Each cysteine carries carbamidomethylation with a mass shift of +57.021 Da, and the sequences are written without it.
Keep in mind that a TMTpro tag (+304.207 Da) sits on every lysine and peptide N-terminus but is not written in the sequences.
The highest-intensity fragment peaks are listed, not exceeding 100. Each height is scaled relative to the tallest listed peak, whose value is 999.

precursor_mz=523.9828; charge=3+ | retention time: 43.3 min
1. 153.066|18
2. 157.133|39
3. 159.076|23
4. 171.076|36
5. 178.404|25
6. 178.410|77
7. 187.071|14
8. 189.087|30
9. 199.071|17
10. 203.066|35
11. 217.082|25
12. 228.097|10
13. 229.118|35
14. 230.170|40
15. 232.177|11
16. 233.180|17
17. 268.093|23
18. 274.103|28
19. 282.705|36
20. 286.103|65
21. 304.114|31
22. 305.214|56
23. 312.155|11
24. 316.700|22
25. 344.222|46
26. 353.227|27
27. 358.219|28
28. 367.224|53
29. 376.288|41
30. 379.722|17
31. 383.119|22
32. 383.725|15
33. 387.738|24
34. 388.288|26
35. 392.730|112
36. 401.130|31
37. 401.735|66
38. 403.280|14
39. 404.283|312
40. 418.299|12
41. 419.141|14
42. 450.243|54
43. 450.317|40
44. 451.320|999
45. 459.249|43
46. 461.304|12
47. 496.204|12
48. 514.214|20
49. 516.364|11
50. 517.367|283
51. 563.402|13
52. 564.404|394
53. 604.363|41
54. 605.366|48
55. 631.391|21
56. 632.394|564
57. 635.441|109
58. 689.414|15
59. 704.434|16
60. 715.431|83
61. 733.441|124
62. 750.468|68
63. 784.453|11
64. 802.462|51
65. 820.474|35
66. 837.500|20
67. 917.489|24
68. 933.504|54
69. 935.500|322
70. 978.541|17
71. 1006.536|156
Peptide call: VLDTSDALK
Chance of being right: 0.99
Close rivals: none
Mods: only the fixed ones
Precursor error: -0.3 ppm
Explained intensity: 78%
Backbone bonds with an ion: 8 of 8
Protein's organism: Homo sapiens
Order not shown by the fragments: none
Assigned peaks:
159.076: internal DA-CO
171.076: internal TS-H2O
187.071: internal DA
189.087: internal TS
199.071: internal DT-H2O
203.066: internal SD
217.082: internal DT
229.118: internal LD
274.103: internal SDA
282.705: y2^2
286.103: internal DTS-H2O
304.114: internal DTS
305.214: intact tag
367.224: y4-NH3^2
376.288: a1
404.283: b1
419.141: internal DTSD
451.320: y1
517.367: b2
564.404: y2
632.394: b3
635.441: y3
715.431: b4-H2O
733.441: b4
750.468: y4
802.462: b5-H2O
820.474: b5
837.500: y5
917.489: b6-H2O
935.500: b6
978.541: a7
1006.536: b7

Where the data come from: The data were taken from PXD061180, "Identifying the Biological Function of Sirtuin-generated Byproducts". The sample originates from Homo sapiens. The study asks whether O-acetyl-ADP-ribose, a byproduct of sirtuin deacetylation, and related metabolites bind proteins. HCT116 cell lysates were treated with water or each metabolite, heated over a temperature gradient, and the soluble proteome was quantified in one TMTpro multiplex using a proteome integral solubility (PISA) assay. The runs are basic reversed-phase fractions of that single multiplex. Sample details: strain: HCT116; material: cell lysate; extract: soluble fraction after 48-58 °C heat gradient; multiplexed treatments: water control, O-acetyl-ADP-ribose, ADP-ribose, nicotinamide, NAD, AMP (1 mM each). The proteins were cleaved with trypsin. Spectra were acquired by HCD fragmentation; the instrument was Orbitrap Fusion Lumos.